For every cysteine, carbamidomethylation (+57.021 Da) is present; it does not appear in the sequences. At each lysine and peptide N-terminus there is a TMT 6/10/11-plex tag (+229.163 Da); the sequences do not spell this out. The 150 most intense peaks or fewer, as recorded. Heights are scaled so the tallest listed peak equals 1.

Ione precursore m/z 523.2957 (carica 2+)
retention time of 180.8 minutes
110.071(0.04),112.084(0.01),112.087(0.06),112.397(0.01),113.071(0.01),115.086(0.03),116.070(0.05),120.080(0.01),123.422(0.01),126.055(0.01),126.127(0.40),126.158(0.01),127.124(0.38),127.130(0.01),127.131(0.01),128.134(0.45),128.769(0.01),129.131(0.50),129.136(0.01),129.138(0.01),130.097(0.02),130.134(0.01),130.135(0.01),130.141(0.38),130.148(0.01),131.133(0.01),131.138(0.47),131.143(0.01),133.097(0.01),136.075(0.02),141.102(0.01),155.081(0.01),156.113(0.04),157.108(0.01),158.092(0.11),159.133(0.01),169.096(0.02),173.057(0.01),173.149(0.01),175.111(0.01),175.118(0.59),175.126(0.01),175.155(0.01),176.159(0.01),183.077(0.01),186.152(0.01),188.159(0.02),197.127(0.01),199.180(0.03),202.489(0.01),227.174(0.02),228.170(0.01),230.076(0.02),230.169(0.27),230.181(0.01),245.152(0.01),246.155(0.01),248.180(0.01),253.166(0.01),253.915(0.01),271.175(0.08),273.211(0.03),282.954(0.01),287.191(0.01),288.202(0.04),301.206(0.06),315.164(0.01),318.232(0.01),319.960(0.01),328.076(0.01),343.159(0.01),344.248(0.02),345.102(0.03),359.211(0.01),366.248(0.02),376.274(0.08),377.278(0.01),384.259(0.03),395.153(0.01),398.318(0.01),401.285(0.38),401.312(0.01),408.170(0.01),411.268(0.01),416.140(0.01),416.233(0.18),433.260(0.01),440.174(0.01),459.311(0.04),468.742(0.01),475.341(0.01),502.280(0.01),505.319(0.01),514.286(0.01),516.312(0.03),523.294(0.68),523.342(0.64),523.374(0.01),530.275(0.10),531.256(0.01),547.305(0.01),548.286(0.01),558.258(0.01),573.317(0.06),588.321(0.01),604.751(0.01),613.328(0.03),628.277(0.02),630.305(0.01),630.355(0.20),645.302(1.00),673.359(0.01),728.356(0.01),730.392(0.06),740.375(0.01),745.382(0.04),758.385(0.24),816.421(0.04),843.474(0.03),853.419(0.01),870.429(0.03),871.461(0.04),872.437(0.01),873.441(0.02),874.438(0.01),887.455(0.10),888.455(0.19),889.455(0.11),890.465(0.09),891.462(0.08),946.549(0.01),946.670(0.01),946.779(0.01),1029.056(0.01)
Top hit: ADNDLLR [99%]
Formula: C41[13C]4H77N12[15N]O15
Calculated mass: 1044.5767 Da
Intensity explained: 77%
Cleavages seen: 6 of 6
Protein's organism: Chlamydomonas reinhardtii
Neutral mass: 1044.577 Da
Residues the ladder does not order: none
Assigned peaks:
- immonium R-NH3, 112.087
- reporter, 126.127
- reporter, 127.124
- reporter, 127.130
- reporter, 127.131
- reporter, 128.134
- reporter, 129.131
- reporter, 129.136
- reporter, 129.138
- reporter, 130.134
- reporter, 130.135
- reporter, 130.141
- reporter, 130.148
- reporter, 131.133
- reporter, 131.138
- reporter, 131.143
- y1-H2O, 157.108
- y1-NH3, 158.092
- y1, 175.118
- internal LL-CO, 199.180
- internal LL, 227.174
- internal DN, 230.076
- cleaved tag, 230.169
- y2-NH3, 271.175
- a1, 273.211
- y2, 288.202
- b1, 301.206
- internal NDL, 343.159
- internal DND, 345.102
- y3-NH3, 384.259
- y3, 401.285
- b2, 416.233
- a3, 502.280
- parent-H2O 2+, 514.286
- y4, 516.312
- parent 2+, 523.294
- b3, 530.275
- y5-NH3, 613.328
- b4-NH3, 628.277
- y5, 630.355
- b4, 645.302
- y6-NH3, 728.356
- a5, 730.392
- b5-H2O, 740.375
- y6, 745.382
- b5, 758.385
- a6, 843.474
- b6, 871.461

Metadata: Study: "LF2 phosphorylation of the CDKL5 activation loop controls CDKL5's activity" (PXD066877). The sample analysed here came from Chlamydomonas reinhardtii. Sample conditions: method: TMT 6-plex, Q Exactive Plus. The enzyme used for digestion was trypsin. Fragmentation: HCD.